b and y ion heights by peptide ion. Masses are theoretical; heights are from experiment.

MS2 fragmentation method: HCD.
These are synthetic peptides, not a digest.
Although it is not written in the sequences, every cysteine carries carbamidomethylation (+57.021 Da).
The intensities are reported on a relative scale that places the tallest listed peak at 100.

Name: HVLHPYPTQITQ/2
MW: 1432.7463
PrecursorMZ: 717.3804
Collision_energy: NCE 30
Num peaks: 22
147.076 79 y(1)
237.135 18 b(2)
248.124 100 y(2)
350.219 10 b(3)
361.208 7 y(3)
374.200 11 b(6)²⁺
422.727 3 b(7)²⁺
473.251 7 b(8)²⁺
487.278 42 b(4)
537.280 83 b(9)²⁺
584.330 15 b(5)
593.822 28 b(10)²⁺
644.346 17 b(11)²⁺
687.367 16 y(6)
747.394 57 b(6)
945.494 8 b(8)
947.483 10 y(8)
1073.553 39 b(9)
1186.637 35 b(10)
1197.626 4 y(10)
1287.684 11 b(11)
1296.695 3 y(11)

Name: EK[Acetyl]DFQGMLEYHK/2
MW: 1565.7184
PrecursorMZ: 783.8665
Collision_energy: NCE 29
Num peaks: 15
147.113 15 y(1)
284.172 36 y(2)
300.155 26 b(2)
415.182 16 b(3)
447.235 32 y(3)
562.251 3 b(4)
576.278 25 y(4)
576.779 7 y(9)²⁺
634.292 4 y(10)²⁺
689.362 24 y(5)
820.402 14 y(6)
877.424 100 y(7)
1005.482 21 y(8)
1152.551 30 y(9)
1267.578 60 y(10)

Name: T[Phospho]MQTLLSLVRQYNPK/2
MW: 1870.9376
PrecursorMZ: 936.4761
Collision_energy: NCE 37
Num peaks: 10
147.113 17 y(1)
244.166 81 y(2)
358.208 17 y(3)
805.432 22 y(6)
845.969 14 y(14)²⁺
904.500 21 y(7)
1104.616 86 y(9)
1217.700 100 y(10)
1330.784 34 y(11)
1431.832 71 y(12)

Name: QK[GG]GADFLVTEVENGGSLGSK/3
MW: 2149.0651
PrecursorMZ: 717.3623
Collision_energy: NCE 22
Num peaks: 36
147.113 7 y(1)
234.145 10 y(2)
291.166 20 y(3)
404.250 6 y(4)
437.725 23 b(7)²⁺
474.243 13 y(10)²⁺
487.259 42 b(8)²⁺
491.282 5 y(5)
537.783 27 b(9)²⁺
538.765 9 y(11)²⁺
548.304 13 y(6)
589.288 30 y(12)²⁺
602.304 46 b(10)²⁺
605.325 35 y(7)
638.823 10 y(13)²⁺
651.838 36 b(11)²⁺
695.365 3 y(14)²⁺
716.359 15 b(12)²⁺
719.368 59 y(8)
761.358 14 b(6)
773.381 10 b(13)²⁺
801.892 6 b(14)²⁺
830.402 8 b(15)²⁺
848.411 100 y(9)
873.918 3 b(16)²⁺
874.442 52 b(7)
930.460 11 b(17)²⁺
947.479 65 y(10)
958.971 5 b(18)²⁺
973.510 42 b(8)
1002.487 3 b(19)²⁺
1074.558 8 b(9)
1076.522 25 y(11)
1177.570 43 y(12)
1203.600 15 b(10)
1276.638 4 y(13)

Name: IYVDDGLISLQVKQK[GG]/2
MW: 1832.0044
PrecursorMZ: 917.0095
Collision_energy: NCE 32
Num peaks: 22
261.156 22 y(1)
277.155 93 b(2)
376.223 8 b(3)
389.214 23 y(2)
491.250 6 b(4)
517.309 98 y(3)
606.277 7 b(5)
616.378 45 y(4)
663.298 24 b(6)
744.436 25 y(5)
776.383 17 b(7)
778.936 2 y(13)²⁺
857.520 25 y(6)
889.467 5 b(8)
944.552 100 y(7)
1057.636 56 y(8)
1170.720 9 y(9)
1227.742 21 y(10)
1342.769 12 y(11)
1457.796 22 y(12)
1556.864 15 y(13)
1572.863 3 b(14)

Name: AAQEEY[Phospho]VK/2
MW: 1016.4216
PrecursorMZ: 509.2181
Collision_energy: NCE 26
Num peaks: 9
136.074 22 immonium Y
143.081 43 b(2)
147.113 100 y(1)
246.181 19 y(2)
438.181 99 y(6)²⁺
473.700 41 y(7)²⁺
489.211 15 y(3)
618.253 46 y(4)
747.296 75 y(5)

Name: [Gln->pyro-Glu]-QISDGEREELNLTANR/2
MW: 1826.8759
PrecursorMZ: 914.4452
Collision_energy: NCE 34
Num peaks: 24
175.119 9 y(1)
289.162 2 y(2)
312.155 1 b(3)
360.199 4 y(3)
427.182 1 b(4)
461.247 6 y(4)
574.331 4 y(5)
608.326 8 y(10)²⁺
613.246 1 b(6)
672.847 1 y(11)²⁺
684.326 2 b(12)²⁺
688.374 6 y(6)
701.358 100 y(12)²⁺
758.871 8 y(13)²⁺
769.348 1 b(7)
801.458 7 y(7)
898.390 1 b(8)
930.500 5 y(8)
1027.433 6 b(9)
1059.543 7 y(9)
1140.517 3 b(10)
1254.560 5 b(11)
1367.644 2 b(12)
1653.771 2 b(15)

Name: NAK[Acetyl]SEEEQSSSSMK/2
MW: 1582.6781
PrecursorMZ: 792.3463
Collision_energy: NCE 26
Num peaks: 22
147.113 4 y(1)
186.087 8 b(2)
278.153 4 y(2)
356.193 60 b(3)
365.185 6 y(3)
443.225 7 b(4)
452.217 7 y(4)
539.249 9 y(5)
572.267 2 b(5)
626.281 14 y(6)
699.806 41 y(12)²⁺
701.310 3 b(6)
735.325 6 y(13)²⁺
754.340 11 y(7)
830.353 3 b(7)
883.383 16 y(8)
958.411 3 b(8)
1012.425 22 y(9)
1045.443 3 b(9)
1141.468 28 y(10)
1228.500 100 y(11)
1398.605 14 y(12)

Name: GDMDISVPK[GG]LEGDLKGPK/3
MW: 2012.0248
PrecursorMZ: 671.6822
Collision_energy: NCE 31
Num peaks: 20
173.056 3 b(2)
244.166 1 y(2)
301.187 5 y(3)
304.096 2 b(3)
419.123 10 b(4)
429.282 1 y(4)
532.207 2 b(5)
542.366 3 y(5)
599.843 3 y(10)²⁺
648.370 100 y(11)²⁺
697.904 10 y(12)²⁺
714.414 5 y(7)
741.420 11 y(13)²⁺
797.962 6 y(14)²⁺
843.457 6 y(8)
855.475 6 y(15)²⁺
920.995 2 y(16)²⁺
956.541 6 y(9)
1198.679 1 y(10)
1295.732 10 y(11)

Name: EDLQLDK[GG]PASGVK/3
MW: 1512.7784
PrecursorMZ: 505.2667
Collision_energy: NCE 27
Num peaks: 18
147.113 5 y(1)
245.077 5 b(2)
279.666 25 y(6)²⁺
303.203 2 y(3)
390.235 9 y(4)
400.735 20 y(7)²⁺
458.248 14 y(8)²⁺
461.272 11 y(5)
486.219 5 b(4)
514.790 26 y(9)²⁺
558.325 100 y(6)
578.820 5 y(10)²⁺
599.304 6 b(5)
692.875 3 y(12)²⁺
714.330 3 b(6)
800.462 3 y(7)
915.489 4 y(8)
1028.573 4 y(9)